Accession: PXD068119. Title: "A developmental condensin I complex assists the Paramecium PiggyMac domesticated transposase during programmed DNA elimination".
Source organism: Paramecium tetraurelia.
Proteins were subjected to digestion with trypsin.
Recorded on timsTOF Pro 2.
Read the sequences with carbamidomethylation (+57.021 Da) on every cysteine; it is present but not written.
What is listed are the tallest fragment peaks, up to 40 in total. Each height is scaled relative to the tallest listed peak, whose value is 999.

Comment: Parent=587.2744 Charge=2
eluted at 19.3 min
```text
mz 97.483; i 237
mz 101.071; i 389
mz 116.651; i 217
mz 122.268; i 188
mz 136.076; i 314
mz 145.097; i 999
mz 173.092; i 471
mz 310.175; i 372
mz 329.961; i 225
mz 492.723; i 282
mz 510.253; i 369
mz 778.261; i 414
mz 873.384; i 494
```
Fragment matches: 310.175 is y2, 510.253 is y4, 873.384 is y7, 173.092 is b2, 492.723 is y8-NH3(2+), 145.097 is a2, 101.071 is immonium Q, 136.076 is immonium Y
Assignment: TAQAYEAEYK
Assignment confidence: fairly confident
Modifications: none
Elemental formula: C52H76N12O19
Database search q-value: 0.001
Order taken from the database: T1-A2, A4-E6, A7-E8, Y9-K10